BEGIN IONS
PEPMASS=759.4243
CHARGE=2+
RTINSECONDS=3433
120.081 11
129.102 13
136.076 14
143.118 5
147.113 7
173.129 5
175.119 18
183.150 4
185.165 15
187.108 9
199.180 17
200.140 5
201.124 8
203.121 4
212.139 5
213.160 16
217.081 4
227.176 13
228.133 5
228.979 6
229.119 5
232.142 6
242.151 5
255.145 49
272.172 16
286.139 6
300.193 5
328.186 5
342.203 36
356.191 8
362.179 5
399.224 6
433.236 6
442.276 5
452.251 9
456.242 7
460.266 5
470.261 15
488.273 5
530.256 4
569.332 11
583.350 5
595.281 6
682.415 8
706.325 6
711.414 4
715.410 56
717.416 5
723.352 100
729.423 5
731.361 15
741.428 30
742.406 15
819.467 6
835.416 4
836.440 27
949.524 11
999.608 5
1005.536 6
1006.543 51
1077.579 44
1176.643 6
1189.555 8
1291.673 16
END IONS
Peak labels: -
Candidate: none found
Observed mass: 1516.834 Da

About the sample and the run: Conditions of this sample: organism: Metallosphaera javensis; material: whole cells; treatment: none (host monoculture). Digestion: trypsin. Fragment spectra were generated by HCD and measured on Orbitrap Exploris 480.